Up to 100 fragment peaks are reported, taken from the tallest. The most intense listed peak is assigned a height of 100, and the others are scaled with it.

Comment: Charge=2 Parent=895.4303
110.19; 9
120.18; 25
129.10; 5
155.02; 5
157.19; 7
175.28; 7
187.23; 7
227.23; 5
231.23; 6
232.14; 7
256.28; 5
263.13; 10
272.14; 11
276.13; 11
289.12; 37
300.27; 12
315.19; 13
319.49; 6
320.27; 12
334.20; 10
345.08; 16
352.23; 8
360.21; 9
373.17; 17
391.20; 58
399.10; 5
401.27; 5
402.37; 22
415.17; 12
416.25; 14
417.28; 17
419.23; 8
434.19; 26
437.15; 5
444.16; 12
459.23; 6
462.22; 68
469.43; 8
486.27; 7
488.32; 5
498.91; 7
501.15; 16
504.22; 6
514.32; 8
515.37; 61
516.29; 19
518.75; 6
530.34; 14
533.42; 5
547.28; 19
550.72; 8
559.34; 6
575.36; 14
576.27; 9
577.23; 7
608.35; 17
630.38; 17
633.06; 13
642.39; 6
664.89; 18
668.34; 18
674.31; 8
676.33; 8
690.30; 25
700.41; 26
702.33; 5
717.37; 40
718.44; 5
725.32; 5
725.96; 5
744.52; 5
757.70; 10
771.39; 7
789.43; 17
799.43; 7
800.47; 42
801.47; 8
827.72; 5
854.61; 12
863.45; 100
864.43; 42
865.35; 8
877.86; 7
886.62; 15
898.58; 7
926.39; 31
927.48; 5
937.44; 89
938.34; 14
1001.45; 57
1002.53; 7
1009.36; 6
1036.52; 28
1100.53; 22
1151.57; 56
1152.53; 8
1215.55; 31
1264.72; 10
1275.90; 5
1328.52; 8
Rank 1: AGFDAIDVHM[+15.9949]SDLLGGR
How sure: very strong, 99%
Mods: oxidation on M10; Formula: C76H120N22O26S; Calculated monoisotopic mass: 1788.8465 Da; Precursor mass error: -0.2 ppm; Intensity explained: 52%; Bonds covered: 14 of 16; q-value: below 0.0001; Observed mass: 1788.846 Da; Residues the ladder does not order: A1-G2, G16-R17
Explained peaks: 232.14 y2 +GR; 289.12 y3 +G; 402.37 y4 +L; 515.37 y5 +L; 630.38 y6 +D; 717.37 y7 +S; 864.43 y8 +M[+15.9949]; 1001.45 y9 +H; 501.15 y9++; 1100.53 y10 +V; 550.72 y10++; 1215.55 y11 +D; 608.35 y11++; 664.89 y12++ +I; 129.10 b2 +AG; 276.13 b3 +F; 391.20 b4 +D; 462.22 b5 +A; 575.36 b6 +I; 690.30 b7 +D; 789.43 b8 +V; 926.39 b9 +H; 157.19 y1-H2O; 272.14 y3-NH3; 373.17 b4-H2O; 444.16 b5-H2O; 771.39 b8-H2O; 434.19 a5; 547.28 a6; 700.41 y13++ or y7-NH3; 886.62 parent-H2O++; 110.19 immonium H; 120.18 immonium F; 516.29 y5 isotope; 718.44 y7 isotope; 865.35 y8 isotope; 927.48 b9 isotope; 1002.53 y9 isotope

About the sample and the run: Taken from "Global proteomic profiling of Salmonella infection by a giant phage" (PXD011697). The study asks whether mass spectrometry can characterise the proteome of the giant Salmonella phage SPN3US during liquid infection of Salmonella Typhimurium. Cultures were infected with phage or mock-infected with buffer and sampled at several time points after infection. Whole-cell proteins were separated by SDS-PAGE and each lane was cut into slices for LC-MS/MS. Proteolysis was carried out with trypsin. The instrument in this experiment was Orbitrap Fusion Lumos. The fragment scans are low resolution (about ±0.5 m/z).